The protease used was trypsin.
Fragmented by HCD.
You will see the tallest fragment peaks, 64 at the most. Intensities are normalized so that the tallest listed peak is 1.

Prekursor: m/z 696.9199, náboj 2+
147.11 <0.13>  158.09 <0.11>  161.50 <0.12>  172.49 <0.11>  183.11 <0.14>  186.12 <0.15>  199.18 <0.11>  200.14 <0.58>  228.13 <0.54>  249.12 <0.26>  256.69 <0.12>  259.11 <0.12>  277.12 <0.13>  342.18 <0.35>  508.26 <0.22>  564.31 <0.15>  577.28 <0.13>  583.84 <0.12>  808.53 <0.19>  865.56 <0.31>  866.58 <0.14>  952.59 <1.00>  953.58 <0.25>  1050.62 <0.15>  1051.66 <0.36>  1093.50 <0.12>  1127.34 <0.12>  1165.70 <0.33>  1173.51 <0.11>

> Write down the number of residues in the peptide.
13 residues.

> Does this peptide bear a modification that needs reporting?
No reportable modification.

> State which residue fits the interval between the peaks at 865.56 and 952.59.
Gap 87.03: serine (S), residue mass 87.03.

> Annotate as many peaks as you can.
y1 +K 147.11, y7 808.53, y8 +G 865.56, y9 +S 952.59, y10 +V 1051.66, y11 +N 1165.70, b2 +NL 228.13, b3 +N 342.18, b10 1050.62, a2 200.14, y9 isotope 953.58

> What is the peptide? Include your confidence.
NLNVSGPVRLPVK (very high, 99%)

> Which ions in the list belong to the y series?
y1, y7, y8, y9, y10 and y11.